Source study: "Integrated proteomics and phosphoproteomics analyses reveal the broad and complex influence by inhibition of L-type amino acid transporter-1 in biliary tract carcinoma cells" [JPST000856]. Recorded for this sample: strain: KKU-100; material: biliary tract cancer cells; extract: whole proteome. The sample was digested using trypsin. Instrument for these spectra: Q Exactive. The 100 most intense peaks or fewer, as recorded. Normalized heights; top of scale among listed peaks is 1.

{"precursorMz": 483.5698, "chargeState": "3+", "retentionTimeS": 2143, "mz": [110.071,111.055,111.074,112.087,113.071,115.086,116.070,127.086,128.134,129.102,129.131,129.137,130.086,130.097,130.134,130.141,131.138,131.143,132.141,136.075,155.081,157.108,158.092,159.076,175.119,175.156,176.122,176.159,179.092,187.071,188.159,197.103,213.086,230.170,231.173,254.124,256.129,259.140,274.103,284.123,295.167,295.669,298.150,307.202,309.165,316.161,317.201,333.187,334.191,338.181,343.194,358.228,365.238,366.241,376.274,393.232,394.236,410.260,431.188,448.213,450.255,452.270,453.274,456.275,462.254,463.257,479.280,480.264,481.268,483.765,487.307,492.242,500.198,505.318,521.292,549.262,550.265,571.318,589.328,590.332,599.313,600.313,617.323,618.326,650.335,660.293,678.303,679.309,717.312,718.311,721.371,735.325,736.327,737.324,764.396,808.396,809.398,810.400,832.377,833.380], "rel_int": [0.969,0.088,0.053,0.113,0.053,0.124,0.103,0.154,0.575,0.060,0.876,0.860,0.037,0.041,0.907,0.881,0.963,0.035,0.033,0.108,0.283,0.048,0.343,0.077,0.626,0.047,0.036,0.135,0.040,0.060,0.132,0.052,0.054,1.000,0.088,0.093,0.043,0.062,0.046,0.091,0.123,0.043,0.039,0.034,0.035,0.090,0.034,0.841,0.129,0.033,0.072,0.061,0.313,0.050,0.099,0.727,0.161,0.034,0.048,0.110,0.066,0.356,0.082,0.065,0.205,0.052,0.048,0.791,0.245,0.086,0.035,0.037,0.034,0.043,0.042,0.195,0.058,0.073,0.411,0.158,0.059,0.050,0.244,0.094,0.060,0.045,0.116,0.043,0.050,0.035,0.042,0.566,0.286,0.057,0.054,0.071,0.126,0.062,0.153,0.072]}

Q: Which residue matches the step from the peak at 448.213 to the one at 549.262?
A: The gap comes to 101.049. The residue that fits is threonine (T), residue mass 101.048.

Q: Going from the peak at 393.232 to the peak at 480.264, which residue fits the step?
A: The spacing of 87.032 matches serine (S), whose residue mass is 87.032.

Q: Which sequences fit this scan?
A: (+229.16)-YSHPGETDGTR (confidence 0.99)

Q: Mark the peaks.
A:
* 230.170 = tag ion
* 110.071 = immonium H
* 131.138 = reporter
* 130.134 = reporter
* 130.141 = reporter
* 129.131 = reporter
* 129.137 = reporter
* 333.187 = y3
* 480.264 = b2
* 393.232 = b1
* 175.119 = y1
* 128.134 = reporter
* 735.325 = y7
* 589.328 = a3
* 452.270 = a2
* 158.092 = y1-NH3
* 365.238 = a1
* 736.327 = y7 isotope
* 155.081 = internal PG
* 481.268 = b2 isotope
* 617.323 = b3
* 462.254 = b2-H2O
* 549.262 = y5
* 394.236 = b1 isotope
* 590.332 = a3 isotope
* 127.086 = internal PG-CO
* 832.377 = y8
* 334.191 = y3 isotope
* 678.303 = y6
* 112.087 = immonium R-NH3
* 448.213 = y4
* 136.075 = immonium Y
* 618.326 = b3 isotope
* 284.123 = internal PGE
* 316.161 = y3-NH3
* 231.173 = tag ion isotope
* 453.274 = a2 isotope
* 159.076 = internal GT
* 833.380 = y8 isotope
* 259.140 = y2-NH3
* 187.071 = internal GE
* 599.313 = b3-H2O
* 550.265 = y5 isotope
* 737.324 = y7 2nd isotope
* 111.074 = immonium H isotope
* 463.257 = b2-H2O isotope
* 366.241 = a1 isotope
* 717.312 = y7-H2O
* 157.108 = y1-H2O
* 431.188 = y4-NH3
* 274.103 = internal TDG
* 660.293 = y6-H2O
* 679.309 = y6 isotope
* 492.242 = b7-H2O²⁺
* 176.122 = y1 isotope
* 309.165 = b3²⁺
* 131.143 = reporter
* 718.311 = y7-H2O isotope
* 500.198 = internal PGETD
* 132.141 = reporter isotope

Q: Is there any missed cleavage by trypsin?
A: No missed sites.

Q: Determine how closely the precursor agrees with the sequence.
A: m/z calculated: 483.5704. Resulting error: -1.3 ppm.